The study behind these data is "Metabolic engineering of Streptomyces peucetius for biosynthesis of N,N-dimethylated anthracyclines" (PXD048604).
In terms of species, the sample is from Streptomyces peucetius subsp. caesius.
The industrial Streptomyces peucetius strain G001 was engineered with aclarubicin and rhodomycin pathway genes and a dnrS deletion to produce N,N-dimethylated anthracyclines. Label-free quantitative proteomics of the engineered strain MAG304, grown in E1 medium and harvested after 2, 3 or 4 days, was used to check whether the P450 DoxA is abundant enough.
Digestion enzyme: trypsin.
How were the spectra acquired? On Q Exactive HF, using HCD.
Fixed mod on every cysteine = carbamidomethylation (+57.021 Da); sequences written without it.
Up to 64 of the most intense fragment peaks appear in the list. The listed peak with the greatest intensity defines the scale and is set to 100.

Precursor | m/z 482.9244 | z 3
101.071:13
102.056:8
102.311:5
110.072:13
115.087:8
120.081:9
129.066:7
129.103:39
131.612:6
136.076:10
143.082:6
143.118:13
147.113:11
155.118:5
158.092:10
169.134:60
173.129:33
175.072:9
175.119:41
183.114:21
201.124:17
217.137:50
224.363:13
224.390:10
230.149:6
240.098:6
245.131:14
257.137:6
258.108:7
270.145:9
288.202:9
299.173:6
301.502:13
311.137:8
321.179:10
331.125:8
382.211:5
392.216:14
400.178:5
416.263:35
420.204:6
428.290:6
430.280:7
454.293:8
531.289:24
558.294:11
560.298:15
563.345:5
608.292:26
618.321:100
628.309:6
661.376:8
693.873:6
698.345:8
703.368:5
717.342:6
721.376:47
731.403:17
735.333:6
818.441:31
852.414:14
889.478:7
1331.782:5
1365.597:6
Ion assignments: {"175.119": "y1+", "288.202": "y2+", "416.263": "y3+", "531.289": "y4+", "618.321": "y5+", "731.403": "y6+", "818.441": "y7+", "889.478": "y8+", "230.149": "b2+", "558.294": "b5+", "158.092": "y1-NH3+", "698.345": "b7-H2O+", "628.309": "b12-NH3++", "331.125": "SDQ internal", "101.071": "imm. Q", "102.056": "imm. E"}
Top candidate: TKEQAASLSDQLR
Probability: 0.99
Modifications: none; Calculated mass: 1445.7474 Da; Error: +2.7 ppm; Matched intensity: 35%; Bond coverage: 9 of 12; Species: Streptomyces peucetius